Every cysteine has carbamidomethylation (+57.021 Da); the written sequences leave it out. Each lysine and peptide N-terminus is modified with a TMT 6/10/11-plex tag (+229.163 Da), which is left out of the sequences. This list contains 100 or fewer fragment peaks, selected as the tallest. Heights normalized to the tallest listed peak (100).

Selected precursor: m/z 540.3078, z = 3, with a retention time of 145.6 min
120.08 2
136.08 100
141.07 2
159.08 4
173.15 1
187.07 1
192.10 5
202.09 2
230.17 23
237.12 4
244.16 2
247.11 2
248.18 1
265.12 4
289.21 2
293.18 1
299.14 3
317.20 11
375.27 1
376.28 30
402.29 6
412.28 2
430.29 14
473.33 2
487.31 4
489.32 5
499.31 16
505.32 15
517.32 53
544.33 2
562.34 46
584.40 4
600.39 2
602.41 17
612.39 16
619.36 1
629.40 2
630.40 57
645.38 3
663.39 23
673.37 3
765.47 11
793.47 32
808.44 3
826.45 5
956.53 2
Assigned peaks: 376.28 (y1 +K); 505.32 (y2 +E); 562.34 (y3 +G); 663.39 (y4 +T); 826.45 (y5 +Y); 317.20 (b1 +S); 430.29 (b2 +I); 517.32 (b3 +S); 630.40 (b4 +L); 793.47 (b5 +Y); 956.53 (b6 +Y); 487.31 (y2-H2O); 244.16 (y2-H2O 2+); 544.33 (y3-H2O); 645.38 (y4-H2O); 808.44 (y5-H2O); 412.28 (b2-H2O); 499.31 (b3-H2O); 612.39 (b4-H2O); 289.21 (a1); 402.29 (a2); 489.32 (a3); 602.41 (a4); 765.47 (a5); 141.07 (internal TG-H2O); 159.08 (internal TG); 187.07 (internal GE); 237.12 (internal YT-CO); 247.11 (internal YT-H2O); 265.12 (internal YT); 136.08 (immonium Y); 230.17 (cleaved tag)
Leading candidate: SISLYYTGEK (99%)
PTMs: only the fixed ones
Formula: C69[13C]8H121N13[15N]2O22
Bonds covered: 9 of 9
Source protein: Nucleolin (NCL, P19338)
Residues: 458-467
Residues whose order the peaks leave open: none

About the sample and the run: Material from Homo sapiens was analysed. Conditions of this sample: material: lung tissue; clinical group: never-smoker lung adenocarcinoma without EGFR or ALK alteration; extract: tryptic peptides, high-pH reversed-phase fraction, global proteome; fraction: 12. Proteolysis: trypsin. Instrument and fragmentation method: Q Exactive, HCD.